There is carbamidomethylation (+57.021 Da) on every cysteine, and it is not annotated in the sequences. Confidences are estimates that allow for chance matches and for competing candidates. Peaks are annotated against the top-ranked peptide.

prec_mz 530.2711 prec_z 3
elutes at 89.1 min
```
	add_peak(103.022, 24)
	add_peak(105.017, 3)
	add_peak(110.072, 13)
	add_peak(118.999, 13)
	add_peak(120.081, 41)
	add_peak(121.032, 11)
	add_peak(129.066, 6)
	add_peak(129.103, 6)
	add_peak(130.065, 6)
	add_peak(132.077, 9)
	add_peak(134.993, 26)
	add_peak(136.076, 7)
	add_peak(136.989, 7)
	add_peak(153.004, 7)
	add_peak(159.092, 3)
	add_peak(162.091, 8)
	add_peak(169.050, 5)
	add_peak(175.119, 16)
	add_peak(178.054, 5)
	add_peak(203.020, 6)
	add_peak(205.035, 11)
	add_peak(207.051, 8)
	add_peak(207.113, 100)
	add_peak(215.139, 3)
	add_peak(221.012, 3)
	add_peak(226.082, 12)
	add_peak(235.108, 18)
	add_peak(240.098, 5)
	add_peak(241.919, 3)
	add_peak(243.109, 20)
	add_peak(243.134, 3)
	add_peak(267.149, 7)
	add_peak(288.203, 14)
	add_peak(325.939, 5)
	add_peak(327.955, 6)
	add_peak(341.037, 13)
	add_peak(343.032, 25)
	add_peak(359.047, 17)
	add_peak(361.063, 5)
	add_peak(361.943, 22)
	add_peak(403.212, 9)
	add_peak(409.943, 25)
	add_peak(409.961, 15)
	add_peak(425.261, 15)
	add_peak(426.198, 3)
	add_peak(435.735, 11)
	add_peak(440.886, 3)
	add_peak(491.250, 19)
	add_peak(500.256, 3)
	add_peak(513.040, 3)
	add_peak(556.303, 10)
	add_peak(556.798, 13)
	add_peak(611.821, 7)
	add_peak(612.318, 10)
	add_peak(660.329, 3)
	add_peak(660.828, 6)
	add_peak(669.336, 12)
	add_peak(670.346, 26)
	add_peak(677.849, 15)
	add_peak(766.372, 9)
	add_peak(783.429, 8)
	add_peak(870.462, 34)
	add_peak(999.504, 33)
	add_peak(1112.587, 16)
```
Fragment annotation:
y1	175.119
y2	288.203
y3	425.261
y4	556.303
y5	670.346
y6	783.429
y7	870.462
y7++	435.735
y8	999.504
y8++	500.256
y9	1112.587
y9++	556.798
y11++	677.849
b2	235.108
y8-H2O++	491.250
y10-H2O++	611.821
y10-NH3++	612.318
y11-NH3++	669.336
a2	207.113
internal LE-CO	215.139
internal NQ	243.109
internal LE	243.134
immonium H	110.072
immonium F	120.081
Possible sequences:
#1 SFNQLESLNMHLR, probability 99%
Modifications: none
Error: +5.5 ppm
Intensity explained: 55%
Bond coverage: 10 of 12
Protein match: Zinc finger protein 181 (ZNF181, Q2M3W8)
Location: 441-453
Order not fixed by the main ion series: S1-F2, N3-Q4

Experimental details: This one is from Homo sapiens. U2OS cells expressing lysine-deficient tagged SUMO; SUMO conjugates purified, digested, SUMO-modified peptides enriched and analysed unfractionated and in fractions by nanoLC-MS/MS on a Q Exactive HF. Sample conditions: strain: U2OS; material: cells; method: Q Exactive HF. Proteolytic enzyme: trypsin. Fragmentation type: HCD.